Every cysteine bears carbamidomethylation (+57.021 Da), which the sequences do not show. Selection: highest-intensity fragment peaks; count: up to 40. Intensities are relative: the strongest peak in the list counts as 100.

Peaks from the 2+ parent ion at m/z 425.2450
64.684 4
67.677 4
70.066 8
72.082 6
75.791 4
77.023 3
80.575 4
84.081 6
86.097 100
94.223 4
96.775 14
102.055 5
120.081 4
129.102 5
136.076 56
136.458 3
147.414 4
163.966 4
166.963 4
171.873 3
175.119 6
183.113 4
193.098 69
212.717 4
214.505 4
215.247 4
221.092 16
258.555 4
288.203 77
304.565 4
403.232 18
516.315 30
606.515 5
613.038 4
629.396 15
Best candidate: GYILDLR, 0.50; else GYLLDIR, 0.50
Ions assigned under the best match:
* 86.097 = Imm-L/I
* 288.203 = y2
* 193.098 = a2
* 136.076 = Imm-Y
* 516.315 = y4
* 403.232 = y3
* 221.092 = b2
* 629.396 = y5
* 175.119 = y1

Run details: Species in the dataset: Escherichia coli and Bacillus subtilis subsp. subtilis 6051-HGW. Sample details: strain: ATCC 6051; material: cells; medium: Bacillus minimal medium with glucose; treatment: glucose-2-13C labeling; dose: 0% 13C2 glucose (natural abundance). Peptides were generated by digestion with trypsin. Fragment spectra were generated by HCD and measured on Q Exactive Plus.